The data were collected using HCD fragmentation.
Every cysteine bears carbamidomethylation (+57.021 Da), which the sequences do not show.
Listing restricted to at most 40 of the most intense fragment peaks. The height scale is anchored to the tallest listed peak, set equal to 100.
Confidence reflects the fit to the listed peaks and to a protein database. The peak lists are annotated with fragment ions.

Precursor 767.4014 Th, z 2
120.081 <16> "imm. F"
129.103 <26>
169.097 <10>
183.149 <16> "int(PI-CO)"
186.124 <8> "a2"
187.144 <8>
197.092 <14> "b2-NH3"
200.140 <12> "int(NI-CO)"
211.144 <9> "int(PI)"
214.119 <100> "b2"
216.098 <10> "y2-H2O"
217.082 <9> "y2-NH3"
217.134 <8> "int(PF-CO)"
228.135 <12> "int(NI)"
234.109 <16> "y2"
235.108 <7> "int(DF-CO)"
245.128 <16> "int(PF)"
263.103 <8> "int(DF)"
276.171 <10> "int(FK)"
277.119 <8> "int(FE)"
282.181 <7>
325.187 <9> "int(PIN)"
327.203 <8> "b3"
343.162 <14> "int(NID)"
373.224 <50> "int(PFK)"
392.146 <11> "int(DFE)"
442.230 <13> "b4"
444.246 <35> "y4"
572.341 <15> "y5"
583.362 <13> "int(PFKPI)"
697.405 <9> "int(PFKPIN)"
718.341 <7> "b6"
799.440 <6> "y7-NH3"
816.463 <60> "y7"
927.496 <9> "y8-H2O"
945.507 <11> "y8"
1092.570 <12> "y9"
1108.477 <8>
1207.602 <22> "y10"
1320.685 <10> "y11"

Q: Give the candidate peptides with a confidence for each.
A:
- VNIDFEPFKPINT, firm, 99%

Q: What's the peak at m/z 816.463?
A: At m/z 816.463: y7, corresponding to the last 7 residues (PFKPINT), charge 1+.

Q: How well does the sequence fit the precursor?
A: The theoretical m/z is 767.4010, which gives an error of +0.5 ppm.

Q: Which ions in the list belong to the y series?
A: y2, y4, y5, y7, y8, y9, y10 and y11.

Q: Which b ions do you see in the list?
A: b2, b3, b4 and b6.